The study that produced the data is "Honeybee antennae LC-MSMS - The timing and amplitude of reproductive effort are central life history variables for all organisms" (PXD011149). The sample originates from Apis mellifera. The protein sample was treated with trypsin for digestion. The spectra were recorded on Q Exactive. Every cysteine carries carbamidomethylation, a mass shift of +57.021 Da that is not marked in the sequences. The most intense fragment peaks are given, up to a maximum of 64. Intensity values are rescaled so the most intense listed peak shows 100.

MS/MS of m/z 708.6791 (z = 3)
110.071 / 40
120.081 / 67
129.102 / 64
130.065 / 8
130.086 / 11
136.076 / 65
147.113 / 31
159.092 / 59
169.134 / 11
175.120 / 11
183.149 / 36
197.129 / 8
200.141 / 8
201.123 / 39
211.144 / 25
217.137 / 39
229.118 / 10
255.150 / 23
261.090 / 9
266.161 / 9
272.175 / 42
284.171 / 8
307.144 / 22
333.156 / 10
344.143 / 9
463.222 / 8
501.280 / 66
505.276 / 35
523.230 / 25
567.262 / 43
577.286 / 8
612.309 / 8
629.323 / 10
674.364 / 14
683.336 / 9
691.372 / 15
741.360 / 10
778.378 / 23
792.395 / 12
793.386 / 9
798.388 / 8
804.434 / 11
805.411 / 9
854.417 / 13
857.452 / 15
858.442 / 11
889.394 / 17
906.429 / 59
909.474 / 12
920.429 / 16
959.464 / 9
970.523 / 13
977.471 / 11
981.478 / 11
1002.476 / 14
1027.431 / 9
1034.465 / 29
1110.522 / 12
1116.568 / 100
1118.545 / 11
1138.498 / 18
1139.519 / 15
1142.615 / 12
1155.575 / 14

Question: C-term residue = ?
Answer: K (lysine).

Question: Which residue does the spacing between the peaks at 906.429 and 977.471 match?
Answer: Taking the difference yields 71.042, in agreement with alanine (A), residue mass 71.037.

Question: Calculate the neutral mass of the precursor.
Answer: A neutral mass of 2123.015 Da follows from (m/z − 1.00728) × 3.

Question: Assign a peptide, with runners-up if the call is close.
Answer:
1) KNGDLTYNALNDMNYLHK | 99%

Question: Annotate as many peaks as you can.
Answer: 110.07 [immonium H] | 129.10 [y1-H2O] | 130.09 [y1-NH3] | 136.08 [immonium Y] | 147.11 [y1] | 266.16 [y2-H2O] | 272.18 [a3] | 284.17 [y2] | 612.31 [b6-NH3] | 629.32 [b6] | 674.36 [y5] | 792.40 [b7] | 805.41 [y6] | 889.39 [b8-NH3] | 906.43 [b8] | 920.43 [y7] | 959.46 [b9-H2O] | 977.47 [b9] | 1034.47 [y8]

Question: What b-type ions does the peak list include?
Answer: b6, b7, b8 and b9.

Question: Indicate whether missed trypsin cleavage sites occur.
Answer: 1 skipped, after K1.